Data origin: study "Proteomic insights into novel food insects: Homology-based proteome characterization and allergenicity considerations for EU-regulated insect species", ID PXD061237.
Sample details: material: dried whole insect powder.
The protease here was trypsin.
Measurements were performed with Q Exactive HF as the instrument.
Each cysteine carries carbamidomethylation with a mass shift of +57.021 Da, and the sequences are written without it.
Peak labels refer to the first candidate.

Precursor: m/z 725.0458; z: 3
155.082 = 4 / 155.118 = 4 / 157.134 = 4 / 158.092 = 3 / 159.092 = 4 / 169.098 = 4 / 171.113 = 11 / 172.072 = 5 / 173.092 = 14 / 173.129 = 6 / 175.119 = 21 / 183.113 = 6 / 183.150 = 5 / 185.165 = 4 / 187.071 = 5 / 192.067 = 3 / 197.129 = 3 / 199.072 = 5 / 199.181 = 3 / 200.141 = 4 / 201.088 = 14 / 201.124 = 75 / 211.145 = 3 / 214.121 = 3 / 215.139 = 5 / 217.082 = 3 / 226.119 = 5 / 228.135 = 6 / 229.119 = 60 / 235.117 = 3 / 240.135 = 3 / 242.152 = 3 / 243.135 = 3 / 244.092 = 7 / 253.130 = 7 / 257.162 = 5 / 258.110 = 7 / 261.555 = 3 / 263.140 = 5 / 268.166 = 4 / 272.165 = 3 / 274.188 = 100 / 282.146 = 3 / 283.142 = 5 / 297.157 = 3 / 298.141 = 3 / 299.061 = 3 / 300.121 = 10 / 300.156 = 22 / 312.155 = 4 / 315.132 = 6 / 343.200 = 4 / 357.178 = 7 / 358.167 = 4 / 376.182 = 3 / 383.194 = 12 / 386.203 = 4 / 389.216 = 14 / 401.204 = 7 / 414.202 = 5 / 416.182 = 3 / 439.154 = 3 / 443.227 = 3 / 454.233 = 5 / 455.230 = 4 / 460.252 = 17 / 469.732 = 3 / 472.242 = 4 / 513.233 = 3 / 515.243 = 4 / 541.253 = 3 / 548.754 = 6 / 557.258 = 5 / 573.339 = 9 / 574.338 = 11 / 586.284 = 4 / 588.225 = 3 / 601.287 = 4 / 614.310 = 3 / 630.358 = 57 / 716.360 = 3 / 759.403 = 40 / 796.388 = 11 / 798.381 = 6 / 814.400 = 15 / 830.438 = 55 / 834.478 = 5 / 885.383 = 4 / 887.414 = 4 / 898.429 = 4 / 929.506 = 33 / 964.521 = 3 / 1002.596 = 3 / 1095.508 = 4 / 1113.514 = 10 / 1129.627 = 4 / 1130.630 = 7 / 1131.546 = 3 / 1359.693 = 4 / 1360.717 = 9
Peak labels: {"175.12": "y1 +R", "274.19": "y2 +V", "389.22": "y3 +D", "460.25": "y4 +A", "573.34": "y5 +L", "630.36": "y6 +G", "759.40": "y7 +E", "830.44": "y8 +A", "929.51": "y9 +V", "1129.63": "y11 +SL", "229.12": "b2 +DL", "300.16": "b3 +A", "401.20": "b4 +T", "472.24": "b5 +A", "601.29": "b6 +E", "814.40": "b8 +NV", "158.09": "y1-NH3", "257.16": "y2-NH3", "443.23": "y4-NH3", "282.15": "b3-H2O", "383.19": "b4-H2O", "454.23": "b5-H2O", "796.39": "b8-H2O", "1113.51": "b11-H2O", "201.12": "a2", "155.08": "internal AT-H2O", "171.11": "internal VA", "173.09": "internal AT", "187.07": "internal EG", "199.07": "internal ES-H2O", "201.09": "internal AE", "214.12": "internal NV", "217.08": "internal ES", "242.15": "internal GLA", "244.09": "internal EN", "258.11": "internal AEG", "315.13": "internal AEN", "357.18": "internal VAEG", "414.20": "internal AENV"}
Top candidate: DLATAENVTESLVAEGLADVR (0.99)
Modified residues: none; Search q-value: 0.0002; Protein: Staphylococcal nuclease domain-containing protein 1 (LmTUDOR-SN, A0A1L7NZM8); Protein positions: 103-123